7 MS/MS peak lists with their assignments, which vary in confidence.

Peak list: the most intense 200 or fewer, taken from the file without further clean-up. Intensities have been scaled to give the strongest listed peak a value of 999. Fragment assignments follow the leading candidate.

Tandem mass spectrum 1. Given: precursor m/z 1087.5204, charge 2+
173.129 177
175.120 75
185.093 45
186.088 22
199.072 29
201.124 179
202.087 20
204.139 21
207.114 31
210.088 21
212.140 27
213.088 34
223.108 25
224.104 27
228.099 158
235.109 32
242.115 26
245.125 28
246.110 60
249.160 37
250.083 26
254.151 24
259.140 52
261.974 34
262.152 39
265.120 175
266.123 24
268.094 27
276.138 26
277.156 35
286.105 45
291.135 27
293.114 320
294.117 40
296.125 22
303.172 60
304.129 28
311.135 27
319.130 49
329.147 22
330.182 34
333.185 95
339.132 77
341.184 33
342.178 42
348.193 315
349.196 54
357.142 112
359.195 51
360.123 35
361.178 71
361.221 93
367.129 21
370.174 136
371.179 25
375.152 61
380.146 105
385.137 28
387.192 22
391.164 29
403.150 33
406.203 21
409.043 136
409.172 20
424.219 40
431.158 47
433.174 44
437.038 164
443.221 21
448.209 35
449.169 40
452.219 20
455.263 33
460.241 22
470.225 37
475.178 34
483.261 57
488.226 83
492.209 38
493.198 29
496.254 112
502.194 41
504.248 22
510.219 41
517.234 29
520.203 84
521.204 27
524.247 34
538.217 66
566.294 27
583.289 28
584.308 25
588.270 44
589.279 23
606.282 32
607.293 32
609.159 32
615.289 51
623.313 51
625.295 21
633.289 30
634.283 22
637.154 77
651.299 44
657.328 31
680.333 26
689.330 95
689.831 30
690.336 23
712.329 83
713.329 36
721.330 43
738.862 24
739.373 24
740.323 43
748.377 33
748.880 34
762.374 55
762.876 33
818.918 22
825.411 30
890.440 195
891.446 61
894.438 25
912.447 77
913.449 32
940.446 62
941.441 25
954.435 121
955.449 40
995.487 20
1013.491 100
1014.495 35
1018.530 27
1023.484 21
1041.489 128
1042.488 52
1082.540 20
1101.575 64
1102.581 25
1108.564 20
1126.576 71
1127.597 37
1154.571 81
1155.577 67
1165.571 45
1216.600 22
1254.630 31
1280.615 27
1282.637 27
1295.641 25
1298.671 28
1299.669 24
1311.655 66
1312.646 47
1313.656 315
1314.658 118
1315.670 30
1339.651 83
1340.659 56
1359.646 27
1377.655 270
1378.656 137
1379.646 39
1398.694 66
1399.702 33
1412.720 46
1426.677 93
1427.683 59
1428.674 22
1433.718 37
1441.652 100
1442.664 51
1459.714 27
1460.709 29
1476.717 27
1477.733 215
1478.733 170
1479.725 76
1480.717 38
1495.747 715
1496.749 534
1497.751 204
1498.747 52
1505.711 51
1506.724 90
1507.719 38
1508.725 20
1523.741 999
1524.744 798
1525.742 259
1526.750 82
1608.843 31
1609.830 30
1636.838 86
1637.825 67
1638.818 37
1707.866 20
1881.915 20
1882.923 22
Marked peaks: 175.120 = y1 | 228.099 = internal SSA-H2O | 245.125 = y2-NH3 | 246.110 = internal SSA | 262.152 = y2 | 265.120 = a2 | 266.123 = a2 13C | 293.114 = b2 | 294.117 = b2 13C | 333.185 = y3 | 359.195 = internal SSAL | 375.152 = internal ESSA | 380.146 = b3 | 449.169 = b4-H2O | 496.254 = y4 | 510.219 = a5 | 520.203 = b5-H2O | 521.204 = b5-H2O 13C | 538.217 = b5 | 607.293 = y5-H2O | 625.295 = y5 | 633.289 = b6-H2O | 651.299 = b6 | 712.329 = y6 | 713.329 = y6 13C | 762.374 = y14^2 | 762.876 = y14^2 13C | 818.918 = y15^2 | 825.411 = y7 | 894.438 = y8-H2O | 912.447 = y8 | 913.449 = y8 13C | 995.487 = y9-H2O | 1013.491 = y9 | 1014.495 = y9 13C | 1108.564 = y10-H2O | 1126.576 = y10 | 1254.630 = y11 | 1311.655 = y12 | 1426.677 = y13 | 1427.683 = y13 13C | 1505.711 = y14-H2O | 1506.724 = y14-NH3 | 1507.719 = y14-NH3 13C | 1508.725 = y14-NH3 13C2 | 1523.741 = y14 | 1524.744 = y14 13C | 1525.742 = y14 13C2 | 1526.750 = y14 13C3 | 1636.838 = y15 | 1707.866 = y16 | 1881.915 = y18 | 1882.923 = y18 13C
Candidate: YESSALPS[+27.9949]GQLTSLSEYASR
How sure: toss-up
Not ruled out: YESSALPSGQLTS[+27.9949]LSEYASR, long shot; YESSALPSGQLT[+27.9949]SLSEYASR, long shot
Positional isomers that this scan does not fully resolve.

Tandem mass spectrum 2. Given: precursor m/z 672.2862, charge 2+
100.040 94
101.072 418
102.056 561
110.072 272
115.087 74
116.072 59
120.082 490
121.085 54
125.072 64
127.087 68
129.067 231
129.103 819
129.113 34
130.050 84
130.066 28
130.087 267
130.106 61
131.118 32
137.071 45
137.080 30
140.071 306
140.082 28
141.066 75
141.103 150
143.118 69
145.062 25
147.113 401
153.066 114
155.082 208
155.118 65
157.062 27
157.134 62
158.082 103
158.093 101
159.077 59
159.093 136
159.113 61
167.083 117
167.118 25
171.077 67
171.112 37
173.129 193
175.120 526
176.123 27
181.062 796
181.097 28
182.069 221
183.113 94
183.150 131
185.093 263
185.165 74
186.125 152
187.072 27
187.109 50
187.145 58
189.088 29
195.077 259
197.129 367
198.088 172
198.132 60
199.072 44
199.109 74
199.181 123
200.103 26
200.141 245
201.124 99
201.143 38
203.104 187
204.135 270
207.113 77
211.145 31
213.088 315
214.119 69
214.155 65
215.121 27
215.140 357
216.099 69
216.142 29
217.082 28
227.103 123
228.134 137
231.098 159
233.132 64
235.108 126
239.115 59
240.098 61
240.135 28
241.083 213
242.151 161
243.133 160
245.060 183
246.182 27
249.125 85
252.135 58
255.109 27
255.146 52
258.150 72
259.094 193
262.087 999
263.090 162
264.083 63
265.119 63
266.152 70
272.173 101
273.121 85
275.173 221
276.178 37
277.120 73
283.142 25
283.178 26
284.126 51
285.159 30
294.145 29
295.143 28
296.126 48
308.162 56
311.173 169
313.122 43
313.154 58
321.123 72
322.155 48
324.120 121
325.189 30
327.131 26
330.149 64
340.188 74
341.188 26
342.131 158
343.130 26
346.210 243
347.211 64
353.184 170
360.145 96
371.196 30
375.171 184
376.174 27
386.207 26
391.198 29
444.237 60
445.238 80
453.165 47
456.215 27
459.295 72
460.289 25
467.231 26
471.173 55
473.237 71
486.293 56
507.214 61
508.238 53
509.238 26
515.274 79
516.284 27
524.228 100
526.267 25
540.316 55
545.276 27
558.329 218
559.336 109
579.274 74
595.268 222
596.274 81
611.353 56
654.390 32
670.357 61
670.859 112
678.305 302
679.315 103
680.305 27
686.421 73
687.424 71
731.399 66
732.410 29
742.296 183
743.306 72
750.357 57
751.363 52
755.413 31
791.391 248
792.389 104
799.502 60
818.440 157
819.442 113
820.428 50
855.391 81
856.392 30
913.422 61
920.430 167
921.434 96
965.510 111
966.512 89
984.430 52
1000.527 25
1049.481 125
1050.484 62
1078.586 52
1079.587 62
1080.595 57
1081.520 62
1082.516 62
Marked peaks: 102.056 = a1 | 129.113 = Imm-R | 158.093 = y1-NH3 | 159.093 = Imm-W | 175.120 = y1 | 176.123 = y1 13C | 203.104 = a2 | 213.088 = b2-H2O | 231.098 = b2 | 322.155 = y2 | 342.131 = b3-H2O | 360.145 = b3 | 444.237 = y3-CH4SO | 471.173 = b4-H2O | 508.238 = y3 | 509.238 = y3 13C | 515.274 = y4-CH4SO | 579.274 = y4 | 678.305 = y5-CH4SO | 742.296 = y5 | 743.306 = y5 13C | 791.391 = y6-CH4SO | 792.389 = y6-CH4SO 13C | 855.391 = y6 | 856.392 = y6 13C | 920.430 = y7-CH4SO | 921.434 = y7-CH4SO 13C | 984.430 = y7 | 1049.481 = y8-CH4SO | 1050.484 = y8-CH4SO 13C
Candidate: ETEELM[+31.9898]AWM[+15.9949]R
How sure: long shot

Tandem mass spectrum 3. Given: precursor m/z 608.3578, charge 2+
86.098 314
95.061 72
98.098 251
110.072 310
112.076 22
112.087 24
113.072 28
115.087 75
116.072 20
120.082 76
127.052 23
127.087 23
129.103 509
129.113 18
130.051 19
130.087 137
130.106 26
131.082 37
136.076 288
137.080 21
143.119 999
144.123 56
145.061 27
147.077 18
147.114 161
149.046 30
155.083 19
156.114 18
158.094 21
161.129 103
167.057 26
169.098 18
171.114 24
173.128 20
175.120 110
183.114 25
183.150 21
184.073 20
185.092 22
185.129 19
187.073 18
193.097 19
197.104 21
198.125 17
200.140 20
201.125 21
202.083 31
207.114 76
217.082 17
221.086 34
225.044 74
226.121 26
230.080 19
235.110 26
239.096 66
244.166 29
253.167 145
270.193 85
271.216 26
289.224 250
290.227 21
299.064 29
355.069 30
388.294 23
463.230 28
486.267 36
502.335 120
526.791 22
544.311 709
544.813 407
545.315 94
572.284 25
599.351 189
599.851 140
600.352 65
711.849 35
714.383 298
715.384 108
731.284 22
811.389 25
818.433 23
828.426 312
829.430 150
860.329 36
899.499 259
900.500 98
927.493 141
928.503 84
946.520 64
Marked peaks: 86.098 = Imm-L/I | 112.087 = Imm-R-NH3 | 129.103 = y1-H2O | 129.113 = Imm-R | 130.087 = y1-NH3 | 147.114 = y1 | 253.167 = b2-NH3 | 270.193 = b2 | 271.216 = y2-H2O | 289.224 = y2 | 290.227 = y2 13C | 388.294 = y3 | 486.267 = b4 | 502.335 = y4 | 526.791 = b9-NH3^2 | 599.351 = b5 | 600.352 = b5 13C | 714.383 = b6 | 715.384 = b6 13C | 811.389 = b7-NH3 | 828.426 = b7 | 829.430 = b7 13C | 899.499 = a8 | 900.500 = a8 13C | 927.493 = b8 | 928.503 = b8 13C | 946.520 = y8
Candidate: LRSEIDNVK[+14.0157]K
How sure: very likely
Calculated monoisotopic mass: 1214.6983 Da
Precursor error: +2.3 ppm
Explained intensity: 43%
Bonds covered: 7 of 9
Residues the ladder does not order: L1-R2, S3-E4

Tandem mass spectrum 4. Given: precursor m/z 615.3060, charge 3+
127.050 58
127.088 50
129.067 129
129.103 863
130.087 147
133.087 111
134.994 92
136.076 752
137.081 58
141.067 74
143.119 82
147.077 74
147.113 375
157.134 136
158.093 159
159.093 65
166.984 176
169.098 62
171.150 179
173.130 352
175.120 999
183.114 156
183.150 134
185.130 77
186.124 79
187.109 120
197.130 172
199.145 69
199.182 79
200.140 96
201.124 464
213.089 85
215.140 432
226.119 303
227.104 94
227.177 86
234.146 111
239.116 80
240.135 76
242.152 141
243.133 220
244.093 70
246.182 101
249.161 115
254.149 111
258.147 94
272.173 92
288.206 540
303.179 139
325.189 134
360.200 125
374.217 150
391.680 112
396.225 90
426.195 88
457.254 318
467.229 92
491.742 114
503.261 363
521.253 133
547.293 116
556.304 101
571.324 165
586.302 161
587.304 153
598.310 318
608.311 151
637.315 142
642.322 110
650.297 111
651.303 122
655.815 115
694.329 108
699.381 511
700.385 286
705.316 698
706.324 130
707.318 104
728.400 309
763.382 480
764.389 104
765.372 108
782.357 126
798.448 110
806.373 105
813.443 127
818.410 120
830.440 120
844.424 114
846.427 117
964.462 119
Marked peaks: 158.093 = y1-NH3 | 175.120 = y1 | 201.124 = a2 | 374.217 = y4 | 391.680 = b7^2 | 457.254 = y5-CH4SO | 467.229 = b4 | 491.742 = b9^2 | 521.253 = y5 | 586.302 = y6-CH4SO | 650.297 = y6 | 699.381 = y7-CH4SO | 700.385 = y7-CH4SO 13C | 763.382 = y7 | 764.389 = y7 13C | 782.357 = b7 | 798.448 = y8-CH4SO | 964.462 = b9-H2O
Candidate: LDTHPAM[+15.9949]VTVLEM[+15.9949]GAAR
How sure: likely
Not ruled out: LDTHP[+15.9949]AMVTVLEM[+15.9949]GAAR, long shot
Positional isomers that this scan does not fully resolve.

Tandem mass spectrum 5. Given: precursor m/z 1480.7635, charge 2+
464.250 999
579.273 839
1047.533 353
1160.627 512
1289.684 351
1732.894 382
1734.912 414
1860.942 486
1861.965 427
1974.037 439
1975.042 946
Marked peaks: 464.250 = y4 | 579.273 = y5 | 1047.533 = y9 | 1160.627 = y10 | 1289.684 = y11 | 1732.894 = y14 | 1860.942 = y15 | 1974.037 = y16 | 1975.042 = y16 13C
Candidate: FLEQQNQVLQTK[+27.9949]WELLQQVDTSTR
How sure: long shot

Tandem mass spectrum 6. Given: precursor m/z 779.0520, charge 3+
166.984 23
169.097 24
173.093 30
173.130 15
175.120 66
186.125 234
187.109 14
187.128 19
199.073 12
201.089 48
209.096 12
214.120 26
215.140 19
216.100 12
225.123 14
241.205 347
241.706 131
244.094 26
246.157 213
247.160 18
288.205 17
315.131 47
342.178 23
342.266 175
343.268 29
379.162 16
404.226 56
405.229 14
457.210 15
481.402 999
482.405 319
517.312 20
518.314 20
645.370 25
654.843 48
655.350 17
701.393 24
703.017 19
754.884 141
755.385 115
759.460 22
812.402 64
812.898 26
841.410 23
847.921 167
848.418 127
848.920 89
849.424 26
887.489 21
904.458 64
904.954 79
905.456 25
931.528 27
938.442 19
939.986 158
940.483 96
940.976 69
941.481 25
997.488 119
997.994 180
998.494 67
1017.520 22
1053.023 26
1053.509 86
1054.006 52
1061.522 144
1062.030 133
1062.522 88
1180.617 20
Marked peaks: 175.120 = y1 | 186.125 = a2 | 187.128 = a2 13C | 214.120 = b2 | 246.157 = y2 | 247.160 = y2 13C | 315.131 = internal QDA | 342.178 = b3 | 457.210 = b4 | 654.843 = y11^2 | 655.350 = y11^2 13C | 701.393 = y6 | 754.884 = y13^2 | 755.385 = y13^2 13C | 812.402 = y14^2 | 812.898 = y14^2 13C | 847.921 = y15^2 | 848.418 = y15^2 13C | 848.920 = y15^2 13C2 | 849.424 = y15^2 13C3 | 904.458 = y16^2 | 904.954 = y16^2 13C | 905.456 = y16^2 13C2 | 939.986 = y17^2 | 940.483 = y17^2 13C | 940.976 = y17^2 13C2 | 941.481 = y17^2 13C3 | 997.488 = y18^2 | 997.994 = y18^2 13C | 998.494 = y18^2 13C2 | 1053.023 = y19-NH3^2 | 1061.522 = y19^2 | 1062.030 = y19^2 13C | 1180.617 = y10
Candidate: NVQDAIADAEQRGEHALK[+27.9949]DAR
How sure: very likely
Calculated monoisotopic mass: 2334.1312 Da
Precursor error: +1.3 ppm
Explained intensity: 49%
Bonds covered: 12 of 20
Residues the ladder does not order: N1-V2, A9-E10, R12-H15, A16-D19

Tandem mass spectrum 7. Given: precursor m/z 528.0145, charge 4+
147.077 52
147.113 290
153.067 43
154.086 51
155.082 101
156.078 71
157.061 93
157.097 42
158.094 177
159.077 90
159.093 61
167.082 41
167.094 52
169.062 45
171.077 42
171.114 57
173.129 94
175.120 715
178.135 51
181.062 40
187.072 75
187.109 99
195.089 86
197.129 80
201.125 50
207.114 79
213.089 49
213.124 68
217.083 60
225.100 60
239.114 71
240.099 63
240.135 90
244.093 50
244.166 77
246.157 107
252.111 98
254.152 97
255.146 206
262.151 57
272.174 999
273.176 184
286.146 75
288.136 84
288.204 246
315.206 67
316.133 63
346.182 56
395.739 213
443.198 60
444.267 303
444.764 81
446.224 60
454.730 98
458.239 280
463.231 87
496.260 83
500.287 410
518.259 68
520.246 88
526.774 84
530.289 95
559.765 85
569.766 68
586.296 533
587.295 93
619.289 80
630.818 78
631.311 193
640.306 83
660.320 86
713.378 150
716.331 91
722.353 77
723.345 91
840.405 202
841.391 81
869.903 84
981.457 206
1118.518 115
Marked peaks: 158.094 = y1-NH3 | 159.093 = Imm-W | 175.120 = y1 | 255.146 = y2-NH3 | 272.174 = y2 | 273.176 = y2 13C | 458.239 = y4 | 559.765 = y10^2 | 586.296 = y5 | 587.295 = y5 13C | 630.818 = y11^2 | 869.903 = y14^2 | 981.457 = y9 | 1118.518 = y10
Candidate: IKEWYEK[+14.0157]HGNSHQGEPR
How sure: likely
Not ruled out: IK[+14.0157]EWYEKHGNSHQGEPR, long shot
Positional isomers that this scan does not fully resolve.

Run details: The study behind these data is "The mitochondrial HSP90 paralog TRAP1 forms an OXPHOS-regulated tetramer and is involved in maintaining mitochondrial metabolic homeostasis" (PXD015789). The sample originates from Homo sapiens. Sample conditions: strain: HEK293T; material: mitochondrial lysate pull-down; treatment: bait: TRAP1 wild type. Digestion: trypsin. Fragment spectra were generated by HCD and measured on Q Exactive.